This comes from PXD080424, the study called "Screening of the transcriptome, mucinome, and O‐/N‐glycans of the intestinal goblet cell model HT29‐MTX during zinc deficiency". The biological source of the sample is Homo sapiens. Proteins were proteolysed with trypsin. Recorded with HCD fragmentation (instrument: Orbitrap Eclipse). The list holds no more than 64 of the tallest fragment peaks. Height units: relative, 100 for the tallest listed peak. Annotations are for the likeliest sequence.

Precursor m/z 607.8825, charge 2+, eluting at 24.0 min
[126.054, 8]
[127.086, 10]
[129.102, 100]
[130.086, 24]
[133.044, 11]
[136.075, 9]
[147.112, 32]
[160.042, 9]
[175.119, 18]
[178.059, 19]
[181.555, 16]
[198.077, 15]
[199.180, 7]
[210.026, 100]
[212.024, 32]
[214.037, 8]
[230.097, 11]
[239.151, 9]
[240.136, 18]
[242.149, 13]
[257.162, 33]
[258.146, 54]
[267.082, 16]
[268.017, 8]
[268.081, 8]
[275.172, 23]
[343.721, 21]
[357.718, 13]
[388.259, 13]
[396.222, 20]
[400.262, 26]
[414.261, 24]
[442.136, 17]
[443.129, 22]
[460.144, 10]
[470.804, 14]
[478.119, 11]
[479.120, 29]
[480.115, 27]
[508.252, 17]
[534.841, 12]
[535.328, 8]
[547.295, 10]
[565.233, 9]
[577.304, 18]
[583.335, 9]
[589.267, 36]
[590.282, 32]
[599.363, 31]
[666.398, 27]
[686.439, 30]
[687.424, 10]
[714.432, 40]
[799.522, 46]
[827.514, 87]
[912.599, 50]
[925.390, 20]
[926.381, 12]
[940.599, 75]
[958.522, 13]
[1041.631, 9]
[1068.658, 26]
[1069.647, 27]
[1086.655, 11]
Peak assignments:
y1-H2O: 129.102
y1-NH3: 130.086
y1: 147.112
y2-H2O: 257.162
y2-NH3: 258.146
y2: 275.172
b6++: 357.718
y3: 388.259
b7++: 414.261
b8++: 470.804
y9-NH3++: 535.328
b5-H2O: 583.335
a6: 686.439
b6: 714.432
a7: 799.522
b7: 827.514
a8: 912.599
b8: 940.599
b9: 1068.658
y9-NH3: 1069.647
Best match: KRQTSILIQK
Probability: 98%
Modifications: none; Formula: C53H99N17O15; Calculated monoisotopic mass: 1213.7507 Da; Error: -0.2 ppm; Intensity explained: 48%; Bond coverage: 4 of 9; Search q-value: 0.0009; Source protein: Serine protease inhibitor Kazal-type 1 (SPINK1, P00995); Residues: 66-75; Protein's organism: Homo sapiens; Order taken from the database: K1-I6